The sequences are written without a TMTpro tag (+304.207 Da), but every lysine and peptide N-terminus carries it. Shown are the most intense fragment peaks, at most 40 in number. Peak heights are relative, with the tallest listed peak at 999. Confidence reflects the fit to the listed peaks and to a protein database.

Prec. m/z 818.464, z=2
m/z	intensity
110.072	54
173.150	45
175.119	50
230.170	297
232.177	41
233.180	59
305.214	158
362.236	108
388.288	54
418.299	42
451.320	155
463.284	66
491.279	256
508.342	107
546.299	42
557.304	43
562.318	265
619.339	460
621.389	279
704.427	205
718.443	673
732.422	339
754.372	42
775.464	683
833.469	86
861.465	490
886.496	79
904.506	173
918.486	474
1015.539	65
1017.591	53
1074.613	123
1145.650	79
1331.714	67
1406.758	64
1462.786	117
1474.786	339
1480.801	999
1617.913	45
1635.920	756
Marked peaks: y1 451.32, y2 508.34, y3 621.39, y4 718.44, y5 775.46, y6 904.51, y7 1017.59, y8 1074.61, y9 1145.65, b1 362.24, b2 491.28, b3 562.32, b4 619.34, b5 732.42, b6 861.47, b7 918.49, b8 1015.54, y6-18 886.50, a2 463.28, a5 704.43, a6 833.47, precursor 1635.92, tag ion 305.21
Proposed sequence: GEAGLEGPP(ox)GK [90%]
Mods: oxidation on P9
Chemical formula: C59[13C]14H120N14[15N]4O23
Intensity explained: 72%
Backbone bonds with an ion: 10 of 10
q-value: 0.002
From protein: Collagen alpha-1(V) chain (COL5A1, P20908)
Residues: 1411-1421
Taxon: Homo sapiens
Residues whose order the peaks leave open: none

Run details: The specimen is from Homo sapiens. Digest: trypsin. Instrument = Q Exactive HF-X. Where isotope peaks gave a fragment's charge, it was converted to its singly charged m/z.